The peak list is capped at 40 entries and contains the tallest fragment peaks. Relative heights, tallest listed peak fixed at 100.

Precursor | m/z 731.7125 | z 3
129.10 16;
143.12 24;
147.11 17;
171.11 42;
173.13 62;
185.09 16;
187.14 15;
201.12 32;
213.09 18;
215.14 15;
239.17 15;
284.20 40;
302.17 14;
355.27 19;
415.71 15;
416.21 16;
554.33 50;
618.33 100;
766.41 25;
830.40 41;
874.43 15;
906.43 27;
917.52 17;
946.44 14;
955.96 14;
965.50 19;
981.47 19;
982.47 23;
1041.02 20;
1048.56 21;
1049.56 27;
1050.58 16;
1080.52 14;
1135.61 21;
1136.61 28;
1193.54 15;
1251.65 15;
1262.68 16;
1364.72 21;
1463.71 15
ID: IGLVNFLEGIGIDPDPNM[+15.9949]IK with a sodium ion in place of a proton (+21.982 Da); the site is not settled
Certainty: 40%
Other contenders: none in contention
Neutral mass: 2192.116 Da
Fragment ions:
mz,ion
129.10,y1-H2O
143.12,a2
147.11,y1
171.11,b2
284.20,b3
415.71,y7++
416.21,y7++ iso1
554.33,y5-CH4SO
618.33,y5
766.41,y7-CH4SO
830.40,y7
965.50,b9
1135.61,b11
1136.61,b11 iso1

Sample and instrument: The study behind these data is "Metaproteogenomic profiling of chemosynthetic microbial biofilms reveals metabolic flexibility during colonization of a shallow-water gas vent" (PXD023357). Sample conditions: organism: microbial mat metagenome (Epsilon- and Gammaproteobacteria); material: filamentous microbial biofilm; setting: shallow-water marine gas vent, about 3 m depth; extract: total protein, Laemmli buffer and urea, in-gel trypsin digest; method: label-free nanoLC-MS/MS, C18, Q Exactive HF, data-dependent acquisition. Cleaved with trypsin.